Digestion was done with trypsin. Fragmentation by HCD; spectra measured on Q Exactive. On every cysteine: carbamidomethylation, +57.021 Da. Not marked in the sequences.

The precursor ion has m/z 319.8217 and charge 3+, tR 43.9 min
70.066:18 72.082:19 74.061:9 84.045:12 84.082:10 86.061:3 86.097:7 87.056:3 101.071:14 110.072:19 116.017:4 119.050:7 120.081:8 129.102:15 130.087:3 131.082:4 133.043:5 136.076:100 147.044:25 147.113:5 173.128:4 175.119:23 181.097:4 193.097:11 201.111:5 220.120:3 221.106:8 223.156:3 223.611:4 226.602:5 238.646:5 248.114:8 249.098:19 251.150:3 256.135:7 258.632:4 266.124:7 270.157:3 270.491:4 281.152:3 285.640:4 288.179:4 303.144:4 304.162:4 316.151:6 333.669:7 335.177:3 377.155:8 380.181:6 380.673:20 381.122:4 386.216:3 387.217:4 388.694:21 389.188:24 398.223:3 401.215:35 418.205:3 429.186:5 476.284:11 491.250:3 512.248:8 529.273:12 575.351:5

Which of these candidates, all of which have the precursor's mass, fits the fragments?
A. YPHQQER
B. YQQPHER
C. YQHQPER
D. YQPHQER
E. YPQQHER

C
Matched b and y ions: 2 for A, 3 for B, 7 for C, 4 for D and 3 for E.

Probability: 90%
What each peak is: 70.066 = Imm-P; 84.045 = Imm-E-H2O; 101.071 = Imm-Q; 110.072 = Imm-H; 136.076 = Imm-Y; 175.119 = y1; 201.111 = y3 2+; 256.135 = y4-H2O 2+; 266.124 = int(QH); 304.162 = y2; 333.669 = y5 2+; 388.694 = y6-H2O 2+; 389.188 = y6-NH3 2+; 401.215 = y3; 429.186 = b3; 512.248 = y4-NH3; 529.273 = y4